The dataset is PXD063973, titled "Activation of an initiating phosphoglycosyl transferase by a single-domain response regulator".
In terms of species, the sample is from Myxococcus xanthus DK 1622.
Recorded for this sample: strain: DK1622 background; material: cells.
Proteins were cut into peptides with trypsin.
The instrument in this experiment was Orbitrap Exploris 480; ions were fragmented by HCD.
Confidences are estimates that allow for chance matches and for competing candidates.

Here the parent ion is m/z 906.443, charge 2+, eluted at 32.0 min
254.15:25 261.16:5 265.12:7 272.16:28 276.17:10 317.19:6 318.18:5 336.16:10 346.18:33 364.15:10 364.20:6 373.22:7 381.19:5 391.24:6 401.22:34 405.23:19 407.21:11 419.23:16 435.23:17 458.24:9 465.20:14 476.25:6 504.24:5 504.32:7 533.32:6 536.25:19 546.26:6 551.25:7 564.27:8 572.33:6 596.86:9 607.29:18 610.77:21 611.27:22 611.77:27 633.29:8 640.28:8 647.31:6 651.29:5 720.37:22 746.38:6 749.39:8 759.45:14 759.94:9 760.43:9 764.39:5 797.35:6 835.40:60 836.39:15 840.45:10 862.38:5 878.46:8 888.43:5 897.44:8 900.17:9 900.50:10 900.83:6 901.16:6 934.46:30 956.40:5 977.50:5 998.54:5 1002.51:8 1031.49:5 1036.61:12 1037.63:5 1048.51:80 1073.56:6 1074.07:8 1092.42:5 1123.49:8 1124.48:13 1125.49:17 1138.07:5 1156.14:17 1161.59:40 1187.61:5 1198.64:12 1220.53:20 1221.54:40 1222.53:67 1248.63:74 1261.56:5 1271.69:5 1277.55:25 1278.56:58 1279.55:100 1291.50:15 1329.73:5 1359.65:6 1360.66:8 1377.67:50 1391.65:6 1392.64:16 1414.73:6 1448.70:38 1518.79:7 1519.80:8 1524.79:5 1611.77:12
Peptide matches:
1. VTYAESLNVDLAEMTR (0.99)
Molecular formula: C77H126N20O28S; Calculated mass: 1810.8771 Da; Bond coverage: 13 of 15; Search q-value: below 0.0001; Neutral mass: 1810.871 Da; Order taken from the database: V1-T2, T15-R16
Labelled peaks: y9 1048.51, y11 1248.63, y7 835.40, y12 1377.67, y10 1161.59, y13 1448.70, b3-H2O 346.18, y8 934.46, y6 720.37, y4 536.25, y5 607.29, b4 435.23, internal-TYAE 465.20, y14 1611.77, y3 407.21, internal-TYA 336.16, y2 276.17, internal-YAE 364.15, y12-NH3 1360.66, b5 564.27, prec-H2O++ 897.44, b6-H2O 633.29, b5-H2O 546.26, b7-H2O 746.38, y12-H2O 1359.65, b6 651.29, b11-H2O 1187.61, y9-NH3 1031.49, b9 977.50, b7 764.39